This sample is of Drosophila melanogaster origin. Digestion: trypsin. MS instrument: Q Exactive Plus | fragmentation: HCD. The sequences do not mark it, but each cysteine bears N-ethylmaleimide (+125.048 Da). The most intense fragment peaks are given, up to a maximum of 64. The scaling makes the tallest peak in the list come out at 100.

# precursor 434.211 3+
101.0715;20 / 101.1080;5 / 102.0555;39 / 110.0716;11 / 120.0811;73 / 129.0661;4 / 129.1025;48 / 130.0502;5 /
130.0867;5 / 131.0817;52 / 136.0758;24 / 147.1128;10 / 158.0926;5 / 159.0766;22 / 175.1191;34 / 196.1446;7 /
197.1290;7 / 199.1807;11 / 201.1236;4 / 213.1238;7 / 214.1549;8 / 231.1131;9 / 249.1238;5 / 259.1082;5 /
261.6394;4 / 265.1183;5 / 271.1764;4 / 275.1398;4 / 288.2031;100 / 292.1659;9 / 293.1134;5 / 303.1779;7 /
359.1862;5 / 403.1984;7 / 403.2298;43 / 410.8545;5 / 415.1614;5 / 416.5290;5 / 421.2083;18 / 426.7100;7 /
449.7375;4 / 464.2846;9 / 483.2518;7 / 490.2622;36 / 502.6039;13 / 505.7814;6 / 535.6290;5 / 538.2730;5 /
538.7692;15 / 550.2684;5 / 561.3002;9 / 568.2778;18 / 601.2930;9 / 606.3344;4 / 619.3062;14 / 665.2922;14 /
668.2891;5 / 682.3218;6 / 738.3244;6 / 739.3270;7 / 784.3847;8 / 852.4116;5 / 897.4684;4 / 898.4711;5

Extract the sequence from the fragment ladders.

Converting the precursor at m/z 434.211 (3+) to neutral mass gives 1299.611 Da.

From a start of water plus a proton (19.018), the y ions read from the C-terminal end:
y1 175.1191: +156.1013 = R
y2 288.2031: +113.0840 = L/I
y3 403.2298: +115.0267 = D
y4 490.2622: +87.0324 = S
y5 619.3062: +129.0440 = E
From the final y ion to the full peptide (MH+): 681.31 = an unresolved gap

b series read N-terminus first; origin at a proton (1.007):
b2 292.1659: +291.1586 = possibly K + Y
b3 421.2083: +129.0424 = E
b4 568.2778: +147.0695 = F
b5 682.3218: +114.0440 = N

What the steps support is [291.1586]EFNESDLR; they leave the rest open. L stands for leucine or isoleucine, which have the same mass.

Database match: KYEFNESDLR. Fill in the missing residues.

291.1586 = KY (calculated 291.158)
Peptide mass: 1299.610 Da (calculated).

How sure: 99%
Identified fragments:
* 101.1080 = a_1
* 102.0555 = immonium E
* 120.0811 = immonium F
* 136.0758 = immonium Y
* 158.0926 = y_1-NH3
* 175.1191 = y_1
* 265.1183 = YE-CO internal
* 271.1764 = y_2-NH3
* 275.1398 = b_2-NH3
* 288.2031 = y_2
* 292.1659 = b_2
* 293.1134 = YE internal
* 403.1984 = b_3-H2O
* 403.2298 = y_3
* 421.2083 = b_3
* 490.2622 = y_4
* 550.2684 = b_4-H2O
* 568.2778 = b_4
* 601.2930 = y_5-H2O
* 619.3062 = y_5
* 665.2922 = b_5-NH3
* 682.3218 = b_5